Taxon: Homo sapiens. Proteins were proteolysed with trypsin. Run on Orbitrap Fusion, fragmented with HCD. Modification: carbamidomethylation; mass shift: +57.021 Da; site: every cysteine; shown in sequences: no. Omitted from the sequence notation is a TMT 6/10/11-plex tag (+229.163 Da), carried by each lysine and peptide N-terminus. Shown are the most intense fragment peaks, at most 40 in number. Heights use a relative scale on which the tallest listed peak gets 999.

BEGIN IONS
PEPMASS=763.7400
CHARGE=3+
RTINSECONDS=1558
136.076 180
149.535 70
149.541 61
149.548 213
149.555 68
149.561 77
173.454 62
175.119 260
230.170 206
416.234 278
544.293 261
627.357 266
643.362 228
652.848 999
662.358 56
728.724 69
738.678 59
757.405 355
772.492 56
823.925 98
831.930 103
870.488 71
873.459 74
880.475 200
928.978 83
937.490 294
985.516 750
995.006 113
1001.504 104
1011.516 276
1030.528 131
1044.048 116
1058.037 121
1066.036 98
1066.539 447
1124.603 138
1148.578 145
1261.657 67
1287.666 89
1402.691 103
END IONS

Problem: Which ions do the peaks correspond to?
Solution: 175.119 [y1], 627.357 [y5], 652.848 [y10++], 823.925 [y13++], 873.459 [y14++], 937.490 [y15++], 995.006 [y16++], 416.234 [b2], 544.293 [b3], 643.362 [b4], 757.405 [b5], 870.488 [b6], 985.516 [b7], 1148.578 [b8], 1261.657 [b9], 831.930 [b12++], 1001.504 [b15++], 1058.037 [b16++], 880.475 [y7-NH3], 1011.516 [y8-NH3], 1124.603 [y9-NH3], 1287.666 [y10-NH3], 1402.691 [y11-NH3], 928.978 [y15-NH3++], 136.076 [Y immonium], 230.170 [cleaved tag]

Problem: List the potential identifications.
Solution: ADQVNIDYLMNRPQNLR
Probability: 99%
Lower-ranked matches: none

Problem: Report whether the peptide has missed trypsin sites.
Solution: No, none.

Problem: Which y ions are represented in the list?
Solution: y1, y5, y10, y13, y14, y15 and y16.

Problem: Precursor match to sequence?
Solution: Calc. m/z 763.7372, error +3.6 ppm.

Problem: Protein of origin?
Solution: A-kinase anchor protein 4 (AKAP4, Q5JQC9), residues 160 to 176.